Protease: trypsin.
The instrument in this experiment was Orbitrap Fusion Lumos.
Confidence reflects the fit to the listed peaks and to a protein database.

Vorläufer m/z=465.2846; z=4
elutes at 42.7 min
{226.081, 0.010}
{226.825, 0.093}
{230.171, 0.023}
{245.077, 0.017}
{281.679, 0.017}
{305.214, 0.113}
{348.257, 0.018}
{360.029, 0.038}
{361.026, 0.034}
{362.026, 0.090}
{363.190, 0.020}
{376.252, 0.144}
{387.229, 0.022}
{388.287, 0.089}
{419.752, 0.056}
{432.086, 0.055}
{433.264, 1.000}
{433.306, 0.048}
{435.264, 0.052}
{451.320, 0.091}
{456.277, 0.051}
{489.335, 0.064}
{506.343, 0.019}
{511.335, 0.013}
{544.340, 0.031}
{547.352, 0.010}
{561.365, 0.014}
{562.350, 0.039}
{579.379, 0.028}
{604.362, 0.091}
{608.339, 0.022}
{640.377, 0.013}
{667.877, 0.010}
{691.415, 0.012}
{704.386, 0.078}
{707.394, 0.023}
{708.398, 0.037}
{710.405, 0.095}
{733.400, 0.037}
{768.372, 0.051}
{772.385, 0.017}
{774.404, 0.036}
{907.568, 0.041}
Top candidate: [TMTpro]-AIDENK[TMTpro]QK[TMTpro]
Posterior probability: 0.99
Molecular formula: C63[13C]21H143N15[15N]6O24
Monoisotopic mass: 1857.1141 Da
Intensity explained: 26%
Bond coverage: 7 of 7
Measured neutral mass: 1857.109 Da
Residues whose order the peaks leave open: none
Ion assignments: 451.32: y1 +K[TMTpro] | 579.38: y2 +Q | 506.34: y3++ +K[TMTpro] | 376.25: b1 +[TMTpro]-A | 489.34: b2 +I | 604.36: b3 +D | 733.40: b4 +E | 640.38: b6++ +NK[TMTpro] | 433.31: y1-H2O | 561.37: y2-H2O | 562.35: y2-NH3 | 281.68: y2-NH3++ | 348.26: a1 | 305.21: intact tag